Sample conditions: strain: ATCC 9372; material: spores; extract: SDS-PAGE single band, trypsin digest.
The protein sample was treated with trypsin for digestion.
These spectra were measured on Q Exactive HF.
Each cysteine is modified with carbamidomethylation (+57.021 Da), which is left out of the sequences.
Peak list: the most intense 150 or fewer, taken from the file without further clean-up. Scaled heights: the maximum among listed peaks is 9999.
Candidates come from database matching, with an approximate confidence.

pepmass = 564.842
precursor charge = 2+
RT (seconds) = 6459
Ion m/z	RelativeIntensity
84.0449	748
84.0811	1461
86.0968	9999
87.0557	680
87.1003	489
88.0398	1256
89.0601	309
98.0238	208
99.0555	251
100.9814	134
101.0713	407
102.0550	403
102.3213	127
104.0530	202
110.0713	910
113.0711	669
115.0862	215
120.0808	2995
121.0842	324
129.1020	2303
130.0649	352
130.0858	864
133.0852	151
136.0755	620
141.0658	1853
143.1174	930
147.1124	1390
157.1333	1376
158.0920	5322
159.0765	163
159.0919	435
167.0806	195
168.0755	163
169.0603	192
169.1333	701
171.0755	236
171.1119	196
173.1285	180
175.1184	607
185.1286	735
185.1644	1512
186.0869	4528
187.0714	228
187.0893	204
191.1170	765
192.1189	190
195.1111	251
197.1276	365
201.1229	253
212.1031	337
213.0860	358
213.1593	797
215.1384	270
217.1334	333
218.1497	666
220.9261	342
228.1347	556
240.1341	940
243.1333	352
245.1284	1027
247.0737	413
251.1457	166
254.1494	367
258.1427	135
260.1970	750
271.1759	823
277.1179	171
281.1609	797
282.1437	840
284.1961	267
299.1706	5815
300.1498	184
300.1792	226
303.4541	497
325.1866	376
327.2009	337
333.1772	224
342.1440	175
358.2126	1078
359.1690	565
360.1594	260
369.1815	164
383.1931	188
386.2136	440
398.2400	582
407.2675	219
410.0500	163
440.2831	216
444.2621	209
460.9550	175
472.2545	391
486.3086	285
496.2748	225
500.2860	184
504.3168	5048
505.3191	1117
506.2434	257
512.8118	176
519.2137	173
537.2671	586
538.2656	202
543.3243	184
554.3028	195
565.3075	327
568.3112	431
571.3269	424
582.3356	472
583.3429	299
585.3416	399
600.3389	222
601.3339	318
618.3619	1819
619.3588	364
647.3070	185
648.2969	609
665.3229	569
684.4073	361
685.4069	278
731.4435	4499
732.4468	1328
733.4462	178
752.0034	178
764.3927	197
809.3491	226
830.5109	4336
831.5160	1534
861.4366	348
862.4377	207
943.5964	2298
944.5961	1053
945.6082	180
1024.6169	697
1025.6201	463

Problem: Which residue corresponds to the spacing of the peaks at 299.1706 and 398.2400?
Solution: The peaks are 99.0694 apart, matching valine (V) with residue mass 99.0684.

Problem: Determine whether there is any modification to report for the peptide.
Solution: No, none to report.

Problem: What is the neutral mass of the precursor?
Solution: It comes to 1127.669 Da, via (m/z − 1.00728) × 2.

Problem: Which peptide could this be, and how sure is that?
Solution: {"NALVLNPFLK": "99%"}

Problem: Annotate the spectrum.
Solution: 84.08 -> K-NH3 immonium, 86.10 -> L/I immonium, 87.06 -> a1, 87.10 -> L/I immonium 13C, 120.08 -> F immonium, 121.08 -> F immonium 13C, 129.10 -> y1-H2O, 130.09 -> y1-NH3, 147.11 -> y1, 157.13 -> internal AL-CO, 158.09 -> a2, 168.08 -> b2-H2O, 169.06 -> b2-NH3, 185.13 -> internal AL, 185.16 -> internal LV-CO, 186.09 -> b2, 187.09 -> b2 13C, 212.10 -> internal NP, 213.16 -> internal LV, 217.13 -> internal PF-CO, 228.13 -> internal LN, 245.13 -> internal PF, 260.20 -> y2, 271.18 -> a3, 281.16 -> b3-H2O, 282.14 -> b3-NH3, 284.20 -> internal ALV, 299.17 -> b3, 325.19 -> internal LNP, 327.20 -> internal VLN, 358.21 -> internal PFL, 359.17 -> internal NPF, 398.24 -> b4, 407.27 -> y3, 440.28 -> internal LVLN, 472.25 -> internal LNPF, 486.31 -> y4-H2O, 504.32 -> y4, 505.32 -> y4 13C, 601.33 -> y5-NH3, 618.36 -> y5, 731.44 -> y6, 732.45 -> y6 13C, 733.45 -> y6 13C2, 830.51 -> y7, 831.52 -> y7 13C, 943.60 -> y8, 944.60 -> y8 13C